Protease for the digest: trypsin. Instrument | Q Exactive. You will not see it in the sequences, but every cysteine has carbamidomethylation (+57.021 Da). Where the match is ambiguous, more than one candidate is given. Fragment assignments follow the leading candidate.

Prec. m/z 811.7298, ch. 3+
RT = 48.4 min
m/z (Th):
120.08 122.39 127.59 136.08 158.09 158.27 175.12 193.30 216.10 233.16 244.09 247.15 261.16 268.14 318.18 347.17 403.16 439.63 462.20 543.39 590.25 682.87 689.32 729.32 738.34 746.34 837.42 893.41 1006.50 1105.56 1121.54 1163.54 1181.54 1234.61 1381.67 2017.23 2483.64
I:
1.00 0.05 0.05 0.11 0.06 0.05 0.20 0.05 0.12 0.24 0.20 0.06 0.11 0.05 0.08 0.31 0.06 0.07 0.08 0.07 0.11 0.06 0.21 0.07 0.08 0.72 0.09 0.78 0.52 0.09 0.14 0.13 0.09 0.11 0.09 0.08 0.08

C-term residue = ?
Arginine (R)

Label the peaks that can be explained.
175.12 y1 +R; 347.17 y3 +GD; 462.20 y4 +D; 590.25 y5 +Q; 689.32 y6 +V; 746.34 y7 +G; 893.41 y8 +F; 1006.50 y9 +I; 1105.56 y10 +V; 261.16 b2 +FL; 738.34 b6; 837.42 b7 +V; 1181.54 b11; 158.09 y1-NH3; 729.32 y7-NH3; 1163.54 b11-H2O; 233.16 a2; 216.10 int QD-CO; 244.09 int QD; 247.15 int FV; 318.18 int AFV; 120.08 immonium F; 136.08 immonium Y

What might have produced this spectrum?
FLYGEQVDGTAFVIFGVQDGDR
Certainty: high